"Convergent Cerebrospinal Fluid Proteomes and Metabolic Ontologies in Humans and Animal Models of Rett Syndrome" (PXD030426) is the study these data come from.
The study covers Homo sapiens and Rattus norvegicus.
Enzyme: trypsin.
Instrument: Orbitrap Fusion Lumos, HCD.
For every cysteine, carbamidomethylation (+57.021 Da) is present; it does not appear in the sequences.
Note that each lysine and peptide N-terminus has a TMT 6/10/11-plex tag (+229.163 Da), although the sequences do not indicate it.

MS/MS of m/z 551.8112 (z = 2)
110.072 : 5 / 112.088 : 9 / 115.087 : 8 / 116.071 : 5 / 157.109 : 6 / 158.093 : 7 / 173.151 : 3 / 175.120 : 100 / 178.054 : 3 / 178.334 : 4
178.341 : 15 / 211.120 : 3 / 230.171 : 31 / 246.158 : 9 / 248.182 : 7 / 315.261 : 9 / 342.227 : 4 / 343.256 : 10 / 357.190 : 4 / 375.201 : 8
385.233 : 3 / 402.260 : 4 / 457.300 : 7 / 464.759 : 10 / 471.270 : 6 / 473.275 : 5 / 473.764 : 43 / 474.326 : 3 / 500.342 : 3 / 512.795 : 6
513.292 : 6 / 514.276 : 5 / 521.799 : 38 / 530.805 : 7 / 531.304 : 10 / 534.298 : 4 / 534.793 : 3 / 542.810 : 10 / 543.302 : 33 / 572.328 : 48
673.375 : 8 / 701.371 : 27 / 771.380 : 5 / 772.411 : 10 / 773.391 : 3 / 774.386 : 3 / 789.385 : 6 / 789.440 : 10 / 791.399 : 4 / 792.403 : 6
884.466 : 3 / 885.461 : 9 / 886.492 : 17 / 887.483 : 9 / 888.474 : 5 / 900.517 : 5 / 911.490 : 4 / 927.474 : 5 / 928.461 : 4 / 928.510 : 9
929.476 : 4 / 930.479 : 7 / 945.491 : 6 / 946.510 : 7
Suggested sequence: LNDEARR
Est. probability: 0.98
Formula: C42[13C]4H80N15[15N]O15
Calculated monoisotopic mass: 1101.6094 Da
Error: -1.4 ppm
Backbone bonds with an ion: 6 of 6
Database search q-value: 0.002
Source protein: Protein FAM3C (FAM3C, Q92520)
Residues: 157-163
Organism: Homo sapiens
Neutral mass: 1101.608 Da
Residues whose order the peaks leave open: none
Interpreted peaks: 175.120 is y1 +R, 402.260 is y3 +AR, 531.304 is y4 +E, 343.256 is b1 +L, 457.300 is b2 +N, 572.328 is b3 +D, 701.371 is b4 +E, 772.411 is b5 +A, 928.510 is b6 +R, 464.759 is b6^2, 157.109 is y1-18, 158.093 is y1-17, 385.233 is y3-17, 513.292 is y4-18, 514.276 is y4-17, 911.490 is b6-17, 315.261 is a1, 673.375 is a4, 900.517 is a6, 542.810 is prec-18^2, 543.302 is prec-17^2, 357.190 is internal EAR, 112.088 is R-17 immonium, 230.171 is whole tag